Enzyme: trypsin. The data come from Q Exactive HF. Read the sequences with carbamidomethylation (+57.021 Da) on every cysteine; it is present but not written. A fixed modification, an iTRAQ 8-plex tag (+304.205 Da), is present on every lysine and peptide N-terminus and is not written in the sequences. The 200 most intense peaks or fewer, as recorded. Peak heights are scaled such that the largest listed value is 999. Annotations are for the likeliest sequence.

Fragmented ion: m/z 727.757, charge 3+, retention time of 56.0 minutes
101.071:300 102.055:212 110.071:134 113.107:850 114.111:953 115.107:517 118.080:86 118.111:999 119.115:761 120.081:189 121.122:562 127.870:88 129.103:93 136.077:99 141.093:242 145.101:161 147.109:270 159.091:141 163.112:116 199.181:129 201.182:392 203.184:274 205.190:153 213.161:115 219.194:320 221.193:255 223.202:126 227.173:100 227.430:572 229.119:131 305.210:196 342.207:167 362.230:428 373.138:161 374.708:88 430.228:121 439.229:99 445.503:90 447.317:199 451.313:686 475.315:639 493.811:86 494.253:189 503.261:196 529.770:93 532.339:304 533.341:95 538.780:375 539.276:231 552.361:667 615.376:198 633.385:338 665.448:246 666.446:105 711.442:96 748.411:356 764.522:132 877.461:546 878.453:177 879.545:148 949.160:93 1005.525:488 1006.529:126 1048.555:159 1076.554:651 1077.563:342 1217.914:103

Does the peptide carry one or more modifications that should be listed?
Yes, modified as follows: deamidation on N5.

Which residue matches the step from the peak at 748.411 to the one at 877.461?
It works out to 129.050, which fits glutamate (E) (residue mass 129.043).

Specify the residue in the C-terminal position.
K = lysine.

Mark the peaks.
451.31 is y(1), 552.36 is y(2), 665.45 is y(3), 764.52 is y(4), 879.55 is y(5), 362.23 is b(1), 475.32 is b(2), 532.34 is b(3), 633.39 is b(4), 748.41 is b(5), 877.46 is b(6), 1005.53 is b(7), 1076.55 is b(8), 615.38 is b(4)-H2O, 447.32 is a(2), 1048.56 is a(8), 199.18 is II-CO internal, 213.16 is VL internal, 227.17 is II internal, 229.12 is ID internal, 101.07 is immonium Q, 102.06 is immonium E, 305.21 is intact tag, 113.11 is reporter ion, 114.11 is reporter ion, 115.11 is reporter ion, 118.11 is reporter ion, 119.12 is reporter ion, 121.12 is reporter ion, 533.34 is b(3) M+1, 666.45 is y(3) M+1, 1006.53 is b(7) M+1, 1077.56 is b(8) M+1

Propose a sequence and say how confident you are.
GIGTN(deam)EQAIIDVLTK - very high

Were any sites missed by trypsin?
No, none.

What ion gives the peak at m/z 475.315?
The peak at m/z 475.315 is the ion b(2), which here means the first 2 residues (GI), charge 1+.

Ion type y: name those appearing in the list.
y1, y2, y3, y4 and y5.